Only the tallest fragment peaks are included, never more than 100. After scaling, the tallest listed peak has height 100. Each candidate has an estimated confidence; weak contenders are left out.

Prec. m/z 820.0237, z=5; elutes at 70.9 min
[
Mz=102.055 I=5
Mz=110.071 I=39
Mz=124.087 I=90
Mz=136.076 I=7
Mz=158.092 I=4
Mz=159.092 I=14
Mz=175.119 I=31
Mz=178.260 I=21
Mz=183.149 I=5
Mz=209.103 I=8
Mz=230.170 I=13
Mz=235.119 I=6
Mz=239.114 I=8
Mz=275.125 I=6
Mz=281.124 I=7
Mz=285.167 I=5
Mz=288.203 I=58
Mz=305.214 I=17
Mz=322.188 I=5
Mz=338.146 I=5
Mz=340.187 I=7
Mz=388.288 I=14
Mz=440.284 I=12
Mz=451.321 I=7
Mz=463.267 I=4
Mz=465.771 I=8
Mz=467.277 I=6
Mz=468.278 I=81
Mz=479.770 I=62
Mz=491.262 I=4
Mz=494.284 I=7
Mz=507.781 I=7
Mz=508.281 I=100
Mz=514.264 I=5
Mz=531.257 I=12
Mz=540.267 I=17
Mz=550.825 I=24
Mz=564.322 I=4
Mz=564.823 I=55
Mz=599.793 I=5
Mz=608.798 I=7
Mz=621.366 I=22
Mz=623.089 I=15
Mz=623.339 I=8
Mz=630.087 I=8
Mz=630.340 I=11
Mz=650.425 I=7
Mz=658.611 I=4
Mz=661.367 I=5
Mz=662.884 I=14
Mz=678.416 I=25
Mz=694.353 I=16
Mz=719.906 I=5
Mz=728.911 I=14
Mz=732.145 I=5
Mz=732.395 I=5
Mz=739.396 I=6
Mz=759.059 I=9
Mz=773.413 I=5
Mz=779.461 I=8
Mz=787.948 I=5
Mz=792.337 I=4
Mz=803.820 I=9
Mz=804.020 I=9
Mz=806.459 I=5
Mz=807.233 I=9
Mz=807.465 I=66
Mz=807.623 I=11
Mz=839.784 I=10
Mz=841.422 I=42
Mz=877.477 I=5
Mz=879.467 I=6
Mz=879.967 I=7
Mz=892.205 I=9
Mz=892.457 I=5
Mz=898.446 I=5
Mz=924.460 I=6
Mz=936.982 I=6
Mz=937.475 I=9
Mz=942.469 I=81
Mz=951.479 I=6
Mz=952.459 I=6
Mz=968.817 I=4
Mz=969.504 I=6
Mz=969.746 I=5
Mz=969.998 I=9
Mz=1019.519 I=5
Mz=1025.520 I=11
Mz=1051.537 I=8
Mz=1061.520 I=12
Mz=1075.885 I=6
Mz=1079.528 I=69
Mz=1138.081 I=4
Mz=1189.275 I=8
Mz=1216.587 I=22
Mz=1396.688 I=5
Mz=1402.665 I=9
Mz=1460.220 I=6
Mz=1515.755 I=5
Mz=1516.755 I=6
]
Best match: [TMTpro]-YPIE[Methyl]HGIITNWDDM[Oxidation]EK[TMTpro]IWHHTFYNELR (prob. 35%)
Precursor neutral mass: 4095.082 Da
Peak assignments:
mz,ion
102.055,immonium E
110.071,immonium H
136.076,immonium Y
158.092,y1-NH3
159.092,immonium W
175.119,y1
239.114,internal-HT
275.125,internal-HH
281.124,internal-E[Methyl]H
288.203,y2
305.214,cleaved tag
338.146,internal-E[Methyl]HG
440.284,a1
468.278,b1
479.770,b5++
491.262,internal-PIE[Methyl]H
508.281,b6++
514.264,y4-NH3
531.257,y8-H2O++
540.267,y8++
564.823,b7++
599.793,y9-H2O++
608.798,y9++
621.366,b8++
650.425,a3
661.367,internal-PIE[Methyl]HGI
662.884,b9-H2O++
678.416,b3
694.353,y5
719.906,b10-H2O++
728.911,b10++
841.422,y6
879.467,b12++
879.967,b12++ 13C
924.460,y7-H2O
936.982,b13++
937.475,b13++ 13C
942.469,y7
952.459,y19+++
1061.520,y8-H2O
1079.528,y8
1189.275,b23+++
1216.587,y9
1402.665,y10
1515.755,y11
1516.755,y11 13C

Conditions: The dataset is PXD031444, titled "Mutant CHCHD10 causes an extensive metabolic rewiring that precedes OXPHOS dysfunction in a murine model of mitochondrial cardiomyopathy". Organism: Mus musculus. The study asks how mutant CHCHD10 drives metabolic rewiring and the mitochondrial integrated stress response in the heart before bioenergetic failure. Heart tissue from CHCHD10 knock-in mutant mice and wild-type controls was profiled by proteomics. Conditions of this sample: material: heart. The digesting enzyme was trypsin. Instrument: Orbitrap Fusion Lumos, HCD.